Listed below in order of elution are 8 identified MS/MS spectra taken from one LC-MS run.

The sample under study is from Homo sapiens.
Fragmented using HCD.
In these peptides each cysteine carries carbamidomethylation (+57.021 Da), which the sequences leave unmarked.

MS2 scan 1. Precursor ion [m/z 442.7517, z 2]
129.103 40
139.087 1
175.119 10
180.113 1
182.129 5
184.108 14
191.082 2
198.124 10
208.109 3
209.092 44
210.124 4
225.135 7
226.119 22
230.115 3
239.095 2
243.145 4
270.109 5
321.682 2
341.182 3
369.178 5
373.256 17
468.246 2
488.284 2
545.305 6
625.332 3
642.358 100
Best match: NKPGDVVR
Match probability: 99%
Formula: C37H65N13O12
Protein: Cytosol aminopeptidase (LAP3, P28838)
Order not fixed by the main ion series: N1-K2
Interpreted peaks:
129.103 40 ?
139.087 1 ?
175.119 10 y1
180.113 1 ?
182.129 5 ?
184.108 14 ?
191.082 2 ?
198.124 10 ?
208.109 3 ?
209.092 44 ?
210.124 4 ?
225.135 7 b2-H2O
226.119 22 b2-NH3
230.115 3 ?
239.095 2 ?
243.145 4 b2
270.109 5 int PGD
321.682 2 y6++
341.182 3 ?
369.178 5 int PGDV
373.256 17 y3
468.246 2 int PGDVV
488.284 2 y4
545.305 6 y5
625.332 3 y6-NH3
642.358 100 y6

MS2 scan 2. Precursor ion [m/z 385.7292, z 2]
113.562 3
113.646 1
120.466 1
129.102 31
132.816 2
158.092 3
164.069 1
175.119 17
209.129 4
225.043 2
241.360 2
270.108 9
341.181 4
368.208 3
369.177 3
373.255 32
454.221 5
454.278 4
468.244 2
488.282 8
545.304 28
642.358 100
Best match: KPGDVVR
Match probability: 99%
Formula: C33H59N11O10
Protein: Cytosol aminopeptidase (LAP3, P28838)
Order not fixed by the main ion series: none
Interpreted peaks:
113.562 3 ?
113.646 1 ?
120.466 1 ?
129.102 31 ?
132.816 2 ?
158.092 3 y1-NH3
164.069 1 ?
175.119 17 y1
209.129 4 b2-NH3
225.043 2 ?
241.360 2 ?
270.108 9 int PGD
341.181 4 ?
368.208 3 ?
369.177 3 int PGDV
373.255 32 y3
454.221 5 ?
454.278 4 ?
468.244 2 int PGDVV
488.282 8 y4
545.304 28 y5
642.358 100 y6

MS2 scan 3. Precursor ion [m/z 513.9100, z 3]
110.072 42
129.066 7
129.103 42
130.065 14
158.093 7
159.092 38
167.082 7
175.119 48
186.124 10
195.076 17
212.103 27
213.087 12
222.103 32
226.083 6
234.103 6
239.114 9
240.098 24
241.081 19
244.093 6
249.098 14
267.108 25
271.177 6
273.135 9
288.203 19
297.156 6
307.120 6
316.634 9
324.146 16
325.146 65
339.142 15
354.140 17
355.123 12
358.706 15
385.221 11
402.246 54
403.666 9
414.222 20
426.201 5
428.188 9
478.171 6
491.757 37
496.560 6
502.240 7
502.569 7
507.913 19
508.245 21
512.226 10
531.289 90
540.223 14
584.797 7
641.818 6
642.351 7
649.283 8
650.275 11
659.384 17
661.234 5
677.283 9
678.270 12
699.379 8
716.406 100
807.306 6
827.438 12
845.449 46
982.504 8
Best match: QENWHEGKENIR
Match probability: 90%
Formula: C65H98N22O22
Protein: Cytosol aminopeptidase (LAP3, P28838)
Order not fixed by the main ion series: Q1-E2
Interpreted peaks:
110.072 42 immonium H
129.066 7 ?
129.103 42 ?
130.065 14 ?
158.093 7 y1-NH3
159.092 38 immonium W
167.082 7 ?
175.119 48 y1
186.124 10 int GK
195.076 17 ?
212.103 27 ?
213.087 12 ?
222.103 32 ?
226.083 6 int EN-H2O
234.103 6 ?
239.114 9 int HE-CO
240.098 24 b2-H2O
241.081 19 b2-NH3
244.093 6 int EN
249.098 14 int HE-H2O
267.108 25 int HE
271.177 6 y2-NH3
273.135 9 ?
288.203 19 y2
297.156 6 ?
307.120 6 ?
316.634 9 ?
324.146 16 int WH
325.146 65 ?
339.142 15 b5-H2O++
354.140 17 b3-H2O
355.123 12 b3-NH3
358.706 15 y6++
385.221 11 y3-NH3
402.246 54 y3
403.666 9 b6-H2O++
414.222 20 y7-H2O++
426.201 5 ?
428.188 9 ?
478.171 6 ?
491.757 37 y8++
496.560 6 ?
502.240 7 ?
502.569 7 ?
507.913 19 precursor-H2O+++
508.245 21 precursor-NH3+++
512.226 10 ?
531.289 90 y4
540.223 14 b4-H2O
584.797 7 y9++
641.818 6 y10++
642.351 7 ?
649.283 8 ?
650.275 11 ?
659.384 17 y5
661.234 5 ?
677.283 9 b5-H2O
678.270 12 b5-NH3
699.379 8 y6-NH3
716.406 100 y6
807.306 6 b6-NH3
827.438 12 y7-H2O
845.449 46 y7
982.504 8 y8

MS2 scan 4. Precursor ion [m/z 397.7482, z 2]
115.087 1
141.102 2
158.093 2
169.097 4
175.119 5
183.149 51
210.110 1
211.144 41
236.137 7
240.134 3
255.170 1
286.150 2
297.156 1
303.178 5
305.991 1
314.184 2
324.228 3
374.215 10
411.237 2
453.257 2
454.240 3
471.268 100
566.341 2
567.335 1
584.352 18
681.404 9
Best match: LPLPAAGR
Match probability: 99%
Formula: C36H63N11O9
Protein: Cytosol aminopeptidase (LAP3, P28838)
Order not fixed by the main ion series: A6-G7
Interpreted peaks:
115.087 1 ?
141.102 2 int PA-CO
158.093 2 y1-NH3
169.097 4 int PA
175.119 5 y1
183.149 51 a2
210.110 1 ?
211.144 41 b2
236.137 7 y5++
240.134 3 int PAA
255.170 1 ?
286.150 2 y3-NH3
297.156 1 int PAAG
303.178 5 y3
305.991 1 ?
314.184 2 ?
324.228 3 b3
374.215 10 y4
411.237 2 ?
453.257 2 ?
454.240 3 y5-NH3
471.268 100 y5
566.341 2 ?
567.335 1 ?
584.352 18 y6
681.404 9 y7

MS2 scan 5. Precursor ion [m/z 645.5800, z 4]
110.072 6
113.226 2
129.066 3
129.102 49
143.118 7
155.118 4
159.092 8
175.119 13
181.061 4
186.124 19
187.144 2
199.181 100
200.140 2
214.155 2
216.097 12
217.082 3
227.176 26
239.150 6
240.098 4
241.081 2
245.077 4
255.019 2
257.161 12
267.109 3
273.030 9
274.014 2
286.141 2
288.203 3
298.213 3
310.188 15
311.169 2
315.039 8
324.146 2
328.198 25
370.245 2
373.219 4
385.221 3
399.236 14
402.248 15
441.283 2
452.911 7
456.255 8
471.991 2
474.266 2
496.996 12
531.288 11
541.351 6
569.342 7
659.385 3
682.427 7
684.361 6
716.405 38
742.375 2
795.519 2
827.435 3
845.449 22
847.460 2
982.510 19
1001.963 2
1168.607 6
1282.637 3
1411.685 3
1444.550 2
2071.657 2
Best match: GLGKKAAGIDEQENWHEGKENIR
Match probability: 99%
Formula: C110H175N35O37
Protein: Cytosol aminopeptidase (LAP3, P28838)
Order not fixed by the main ion series: G1-Q12, N14-W15
Interpreted peaks:
110.072 6 immonium H
113.226 2 ?
129.066 3 ?
129.102 49 ?
143.118 7 a2
155.118 4 ?
159.092 8 immonium W
175.119 13 y1
181.061 4 ?
186.124 19 ?
187.144 2 ?
199.181 100 ?
200.140 2 a3
214.155 2 ?
216.097 12 ?
217.082 3 ?
227.176 26 ?
239.150 6 ?
240.098 4 ?
241.081 2 ?
245.077 4 ?
255.019 2 ?
257.161 12 ?
267.109 3 ?
273.030 9 ?
274.014 2 ?
286.141 2 int GID
288.203 3 y2
298.213 3 ?
310.188 15 ?
311.169 2 ?
315.039 8 ?
324.146 2 ?
328.198 25 int KAAG
370.245 2 ?
373.219 4 ?
385.221 3 y3-NH3
399.236 14 ?
402.248 15 y3
441.283 2 ?
452.911 7 ?
456.255 8 ?
471.991 2 ?
474.266 2 ?
496.996 12 ?
531.288 11 y4
541.351 6 ?
569.342 7 ?
659.385 3 y5
682.427 7 ?
684.361 6 ?
716.405 38 y6
742.375 2 ?
795.519 2 ?
827.435 3 y7-H2O
845.449 22 y7
847.460 2 ?
982.510 19 y8
1001.963 2 ?
1168.607 6 ?
1282.637 3 y10
1411.685 3 y11
1444.550 2 ?
2071.657 2 ?

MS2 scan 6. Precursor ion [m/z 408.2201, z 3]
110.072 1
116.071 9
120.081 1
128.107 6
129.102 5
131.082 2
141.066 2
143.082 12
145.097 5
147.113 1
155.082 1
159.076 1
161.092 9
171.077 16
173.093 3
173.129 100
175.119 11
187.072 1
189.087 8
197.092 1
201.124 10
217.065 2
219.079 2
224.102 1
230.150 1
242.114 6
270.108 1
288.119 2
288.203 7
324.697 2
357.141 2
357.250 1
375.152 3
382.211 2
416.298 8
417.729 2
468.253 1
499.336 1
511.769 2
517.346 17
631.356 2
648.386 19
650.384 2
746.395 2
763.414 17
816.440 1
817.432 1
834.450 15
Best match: SLSTADMTKGLV
Match probability: 90%
Formula: C51H91N13O19S
Protein: Cytosol aminopeptidase (LAP3, P28838)
Order not fixed by the main ion series: S1-L2, K9-V12
Interpreted peaks:
110.072 1 ?
116.071 9 ?
120.081 1 ?
128.107 6 ?
129.102 5 ?
131.082 2 ?
141.066 2 ?
143.082 12 ?
145.097 5 ?
147.113 1 ?
155.082 1 ?
159.076 1 ?
161.092 9 ?
171.077 16 ?
173.093 3 int TA
173.129 100 a2
175.119 11 ?
187.072 1 ?
189.087 8 ?
197.092 1 ?
201.124 10 b2
217.065 2 ?
219.079 2 ?
224.102 1 ?
230.150 1 ?
242.114 6 ?
270.108 1 ?
288.119 2 ?
288.203 7 ?
324.697 2 y6++
357.141 2 ?
357.250 1 ?
375.152 3 ?
382.211 2 y7++
416.298 8 y4
417.729 2 y8++
468.253 1 y9++
499.336 1 y5-H2O
511.769 2 y10++
517.346 17 y5
631.356 2 y6-NH3
648.386 19 y6
650.384 2 ?
746.395 2 y7-NH3
763.414 17 y7
816.440 1 y8-H2O
817.432 1 y8-NH3
834.450 15 y8

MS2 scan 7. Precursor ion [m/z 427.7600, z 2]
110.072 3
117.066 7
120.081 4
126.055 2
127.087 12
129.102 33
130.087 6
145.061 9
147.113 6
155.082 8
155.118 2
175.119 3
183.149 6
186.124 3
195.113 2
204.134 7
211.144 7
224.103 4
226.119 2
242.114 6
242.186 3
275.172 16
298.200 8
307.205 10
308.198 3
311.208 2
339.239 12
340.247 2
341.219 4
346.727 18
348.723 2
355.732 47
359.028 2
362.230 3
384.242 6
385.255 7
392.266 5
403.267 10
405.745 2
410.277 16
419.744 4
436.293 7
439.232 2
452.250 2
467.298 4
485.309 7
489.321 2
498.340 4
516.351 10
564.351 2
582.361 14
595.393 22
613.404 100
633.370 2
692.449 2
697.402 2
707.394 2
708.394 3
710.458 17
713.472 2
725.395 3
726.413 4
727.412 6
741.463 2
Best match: SGPPLKAGK
Match probability: 99%
Formula: C38H67N11O11
Protein: Cytosol aminopeptidase (LAP3, P28838)
Order not fixed by the main ion series: none
Interpreted peaks:
110.072 3 ?
117.066 7 a2
120.081 4 ?
126.055 2 ?
127.087 12 int GP-CO
129.102 33 y1-H2O
130.087 6 y1-NH3
145.061 9 b2
147.113 6 y1
155.082 8 int GP
155.118 2 ?
175.119 3 ?
183.149 6 int PL-CO
186.124 3 y2-H2O
195.113 2 int PP
204.134 7 y2
211.144 7 int PL
224.103 4 b3-H2O
226.119 2 ?
242.114 6 b3
242.186 3 int LK
275.172 16 y3
298.200 8 ?
307.205 10 y6++
308.198 3 int PPL
311.208 2 ?
339.239 12 int PLK
340.247 2 ?
341.219 4 ?
346.727 18 ?
348.723 2 ?
355.732 47 y7++
359.028 2 ?
362.230 3 ?
384.242 6 y8++
385.255 7 y4-H2O
392.266 5 ?
403.267 10 y4
405.745 2 ?
410.277 16 int PLKA
419.744 4 ?
436.293 7 int PPLK
439.232 2 ?
452.250 2 b5
467.298 4 int PLKAG
485.309 7 ?
489.321 2 ?
498.340 4 ?
516.351 10 y5
564.351 2 int PPLKAG
582.361 14 ?
595.393 22 ?
613.404 100 y6
633.370 2 b7-H2O
692.449 2 ?
697.402 2 ?
707.394 2 ?
708.394 3 ?
710.458 17 y7
713.472 2 ?
725.395 3 ?
726.413 4 ?
727.412 6 ?
741.463 2 ?

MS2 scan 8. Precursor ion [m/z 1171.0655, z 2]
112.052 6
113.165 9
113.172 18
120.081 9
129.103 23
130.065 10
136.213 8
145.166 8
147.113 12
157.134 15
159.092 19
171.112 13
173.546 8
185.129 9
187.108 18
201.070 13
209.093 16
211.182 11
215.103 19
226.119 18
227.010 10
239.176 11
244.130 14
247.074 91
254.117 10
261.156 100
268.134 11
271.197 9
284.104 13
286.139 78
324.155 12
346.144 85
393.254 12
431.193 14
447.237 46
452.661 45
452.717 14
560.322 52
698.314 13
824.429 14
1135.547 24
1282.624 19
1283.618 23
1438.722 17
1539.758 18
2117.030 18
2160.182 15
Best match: MDVALGSGATGVFTNSSWLWNK
Match probability: 90%
Formula: C105H157N27O32S
Protein: Cytosol aminopeptidase (LAP3, P28838)
Order not fixed by the main ion series: M1-D2, A4-A9, G11-V12, T14-W18
Interpreted peaks:
112.052 6 ?
113.165 9 ?
113.172 18 ?
120.081 9 immonium F
129.103 23 y1-H2O
130.065 10 ?
136.213 8 ?
145.166 8 ?
147.113 12 y1
157.134 15 int AL-CO
159.092 19 immonium W
171.112 13 int VA
173.546 8 ?
185.129 9 int AL
187.108 18 int DV-CO
201.070 13 ?
209.093 16 ?
211.182 11 ?
215.103 19 int DV
226.119 18 ?
227.010 10 ?
239.176 11 ?
244.130 14 y2-NH3
247.074 91 b2
254.117 10 ?
261.156 100 y2
268.134 11 ?
271.197 9 ?
284.104 13 ?
286.139 78 int DVA
324.155 12 ?
346.144 85 b3
393.254 12 ?
431.193 14 ?
447.237 46 y3
452.661 45 ?
452.717 14 ?
560.322 52 y4
698.314 13 ?
824.429 14 ?
1135.547 24 y9
1282.624 19 y10
1283.618 23 y10 13C
1438.722 17 y12
1539.758 18 y13
2117.030 18 ?
2160.182 15 ?